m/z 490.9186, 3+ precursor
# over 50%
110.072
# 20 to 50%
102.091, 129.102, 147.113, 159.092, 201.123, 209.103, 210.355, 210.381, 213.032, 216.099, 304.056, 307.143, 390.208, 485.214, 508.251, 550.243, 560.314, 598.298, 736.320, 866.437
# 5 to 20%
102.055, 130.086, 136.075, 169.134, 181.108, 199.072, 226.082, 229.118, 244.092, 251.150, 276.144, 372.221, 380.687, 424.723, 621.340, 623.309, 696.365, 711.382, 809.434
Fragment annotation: immonium E (102.06) | immonium H (110.07) | y1-H2O (129.10) | y1-NH3 (130.09) | y1 (147.11) | a2 (181.11) | b2 (209.10) | y6++ (380.69) | b7++ (424.72) | b4 (485.21) | b5 (598.30) | y5 (623.31) | y6-CH4SO (696.37) | b6 (711.38)
Proposed peptide: HAFEIIHLM[Oxidation]TDK
Est. probability: 0.99
Mods: oxidation on M9
Chemical formula: C66H103N17O19S
Mass error: +0.2 ppm
Matched intensity: 40%
Bond coverage: 6 of 11
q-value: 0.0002
Taxon: Toxoplasma gondii
Neutral mass: 1469.734 Da

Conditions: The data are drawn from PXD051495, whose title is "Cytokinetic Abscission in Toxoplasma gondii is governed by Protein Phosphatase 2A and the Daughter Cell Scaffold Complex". The sample analysed here came from Toxoplasma gondii. Protein digestion was performed with trypsin. Acquisition was done on Q Exactive HF.